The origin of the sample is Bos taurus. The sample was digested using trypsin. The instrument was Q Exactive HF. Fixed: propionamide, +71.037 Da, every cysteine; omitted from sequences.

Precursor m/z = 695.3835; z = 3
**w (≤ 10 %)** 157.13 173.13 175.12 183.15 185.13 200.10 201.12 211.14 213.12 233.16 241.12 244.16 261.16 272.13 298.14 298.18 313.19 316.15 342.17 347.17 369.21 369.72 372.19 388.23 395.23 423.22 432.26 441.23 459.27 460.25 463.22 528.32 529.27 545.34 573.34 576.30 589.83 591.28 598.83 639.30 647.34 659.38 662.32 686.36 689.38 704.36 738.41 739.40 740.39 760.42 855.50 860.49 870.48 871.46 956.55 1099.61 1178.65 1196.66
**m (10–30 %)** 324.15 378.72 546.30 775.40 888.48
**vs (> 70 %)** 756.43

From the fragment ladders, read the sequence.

For precursor m/z 695.3835 and charge 3+: neutral mass 2083.129 Da.

The y ladder begins at 19.018 (water plus a proton) and is read from the C-terminus:
y1 175.12: +156.10 = R
y3 388.23: +213.11 = a gap, perhaps G + R, or N + V
y4 459.27: +71.04 = A
y5 546.30: +87.03 = S
y6 659.38: +113.08 = L/I
y7 756.43: +97.05 = P
y8 855.50: +99.07 = V
y9 956.55: +101.05 = T
y10 1099.61: +143.06 = E(+14.02)
y11 1196.66: +97.05 = P
Gap between the last y ion and the whole peptide (MH+): 887.48 = a gap (residues unknown)

b series, N-terminal end first, starting from the mass of a proton (1.007):
b2 185.13: +184.12 = a gap, perhaps A + L/I
b3 313.19: +128.06 = Q
b4 460.25: +147.06 = F
b5 573.34: +113.09 = L/I
b7 775.40: +202.06 = a gap, perhaps A + M, or D + S
b8 888.48: +113.08 = L/I

Sequence with mass gaps: <gap 184.12>QFL<gap 202.06>LPE(me)TVPLSA<gap 213.11>R. L stands for leucine or isoleucine, which have the same mass.

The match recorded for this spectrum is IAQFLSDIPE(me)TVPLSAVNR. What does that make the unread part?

The gap of 184.12 is IA, calculated 184.121.
The gap of 202.06 is SD, calculated 202.059.
The gap of 213.11 is VN, calculated 213.111.
Whole peptide: calculated 2083.131 Da, measured 2083.129.

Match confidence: probable
Fragment matches: a2 (157.13) | internal LS-CO (173.13) | y1 (175.12) | internal IP-CO (183.15) | b2 (185.13) | internal AQ (200.10) | internal LS (201.12) | internal IP (211.14) | internal PE(me)-CO (213.12) | internal FL-CO (233.16) | internal PE(me) (241.12) | internal FL (261.16) | y2-NH3 (272.13) | internal LSD-H2O (298.14) | internal TVP (298.18) | b3 (313.19) | internal LSD (316.15) | internal PE(me)T-H2O (324.15) | internal PE(me)T (342.17) | internal AQF (347.17) | internal PLSA (369.21) | y7-H2O 2+ (369.72) | y7 2+ (378.72) | y3 (388.23) | a4 (432.26) | internal PE(me)TV (441.23) | y4 (459.27) | b4 (460.25) | internal FLSD (463.22) | y5-NH3 (529.27) | a5 (545.34) | y5 (546.30) | b5 (573.34) | y11-H2O 2+ (589.83) | y11 2+ (598.83) | y6 (659.38) | prec-H2O 3+ (689.38) | y7-NH3 (739.40) | y7 (756.43) | b7 (775.40) | y8 (855.50) | a8 (860.49) | b8-H2O (870.48) | b8-NH3 (871.46) | b8 (888.48) | y9 (956.55) | y10 (1099.61) | y11-H2O (1178.65) | y11 (1196.66)